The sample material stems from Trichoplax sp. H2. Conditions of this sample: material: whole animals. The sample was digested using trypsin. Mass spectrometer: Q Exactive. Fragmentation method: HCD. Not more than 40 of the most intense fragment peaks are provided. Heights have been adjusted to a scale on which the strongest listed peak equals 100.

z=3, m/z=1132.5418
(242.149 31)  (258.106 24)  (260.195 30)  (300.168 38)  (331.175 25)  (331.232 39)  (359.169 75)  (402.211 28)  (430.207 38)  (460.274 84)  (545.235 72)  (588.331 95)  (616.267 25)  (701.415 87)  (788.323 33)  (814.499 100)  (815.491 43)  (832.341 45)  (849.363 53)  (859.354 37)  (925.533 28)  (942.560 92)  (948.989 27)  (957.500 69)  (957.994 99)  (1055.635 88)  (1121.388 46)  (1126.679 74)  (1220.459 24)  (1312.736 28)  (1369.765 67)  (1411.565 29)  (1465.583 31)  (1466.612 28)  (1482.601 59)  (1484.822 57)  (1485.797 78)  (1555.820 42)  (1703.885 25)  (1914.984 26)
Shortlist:
1) YGQDATNVGDEGGFAPNFADGGEALQLLQEAIK (99%)
PTMs: none | Mass error: +2.4 ppm | Share of listed intensity explained: 75% | Cleavages seen: 15 of 32 | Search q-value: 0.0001 | Source protein: Enolase (TRIADDRAFT_37880, B3RZY5) | Neutral mass: 3394.604 Da | Order taken from the database: Y1-V8, G9-F14, P16-F18, A19-D20, G22-E23, I32-K33
Identified fragments: internal LQ 242.15; internal QE 258.11; y2 260.20; y3 331.23; internal PNF 359.17; internal FAPN 430.21; y4 460.27; internal PNFAD 545.24; y5 588.33; y6 701.42; y7 814.50; b8-NH3 832.34; b8 849.36; y8-NH3 925.53; y8 942.56; y18-NH3^2 948.99; y18^2 957.50; y18^2 isotope 957.99; y9 1055.64; y10 1126.68; y12 1312.74; y13 1369.77; b14 1411.57; b15-NH3 1465.58; b15 1482.60; y15 1555.82